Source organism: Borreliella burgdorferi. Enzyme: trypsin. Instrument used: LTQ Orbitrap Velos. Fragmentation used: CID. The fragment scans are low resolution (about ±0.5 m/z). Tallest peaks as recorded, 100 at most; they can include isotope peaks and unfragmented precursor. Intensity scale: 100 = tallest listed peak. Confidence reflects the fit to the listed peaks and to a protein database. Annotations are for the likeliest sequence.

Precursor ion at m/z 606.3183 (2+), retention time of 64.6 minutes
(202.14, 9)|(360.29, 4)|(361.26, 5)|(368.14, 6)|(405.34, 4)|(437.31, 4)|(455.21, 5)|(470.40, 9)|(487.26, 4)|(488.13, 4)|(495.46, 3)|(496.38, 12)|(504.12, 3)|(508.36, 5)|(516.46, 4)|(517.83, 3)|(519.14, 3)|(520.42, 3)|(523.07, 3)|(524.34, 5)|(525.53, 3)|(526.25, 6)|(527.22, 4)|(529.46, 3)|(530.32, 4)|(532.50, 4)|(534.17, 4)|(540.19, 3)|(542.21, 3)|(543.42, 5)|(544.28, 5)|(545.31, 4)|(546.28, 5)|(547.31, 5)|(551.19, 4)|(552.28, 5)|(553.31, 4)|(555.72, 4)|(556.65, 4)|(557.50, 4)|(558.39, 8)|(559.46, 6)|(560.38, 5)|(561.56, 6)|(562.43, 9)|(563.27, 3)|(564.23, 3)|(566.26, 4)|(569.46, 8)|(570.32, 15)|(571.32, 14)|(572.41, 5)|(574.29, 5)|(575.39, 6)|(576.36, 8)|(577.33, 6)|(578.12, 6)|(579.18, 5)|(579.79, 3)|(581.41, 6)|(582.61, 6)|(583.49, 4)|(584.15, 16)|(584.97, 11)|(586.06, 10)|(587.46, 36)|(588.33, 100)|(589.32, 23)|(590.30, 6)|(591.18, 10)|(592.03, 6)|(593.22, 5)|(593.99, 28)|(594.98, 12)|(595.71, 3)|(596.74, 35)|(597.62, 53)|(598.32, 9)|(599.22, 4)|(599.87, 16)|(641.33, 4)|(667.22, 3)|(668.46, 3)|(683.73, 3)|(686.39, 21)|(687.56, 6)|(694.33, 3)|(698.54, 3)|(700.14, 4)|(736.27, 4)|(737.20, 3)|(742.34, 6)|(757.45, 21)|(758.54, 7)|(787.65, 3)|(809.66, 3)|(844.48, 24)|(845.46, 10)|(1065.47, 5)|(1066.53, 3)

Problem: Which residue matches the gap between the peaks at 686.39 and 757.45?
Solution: Delta = 71.06; match: alanine (A) (residue mass 71.04).

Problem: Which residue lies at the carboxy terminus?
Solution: Lysine [K].

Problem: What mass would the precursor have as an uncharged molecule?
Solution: The m/z less the proton mass (1.00728), all multiplied by 2, is 1210.622 Da.

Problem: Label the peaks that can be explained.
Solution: y4 at 470.40; y6 +DT at 686.39; y7 +A at 757.45; y8 +S at 844.48; y9^2+ +F at 496.38; b3 +YGF at 368.14; b4 +S at 455.21; b5 +A at 526.25; b6 +D at 641.33; b7 +T at 742.34; b10 +PII at 1065.47; parent-H2O^2+ at 597.62; y6 M+1 at 687.56; y7 M+1 at 758.54; y8 M+1 at 845.46; b10 M+1 at 1066.53

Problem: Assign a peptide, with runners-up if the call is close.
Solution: YGFSADTPIIK [high]

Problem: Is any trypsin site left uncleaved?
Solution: It has none.

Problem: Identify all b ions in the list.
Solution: b3, b4, b5, b6, b7 and b10.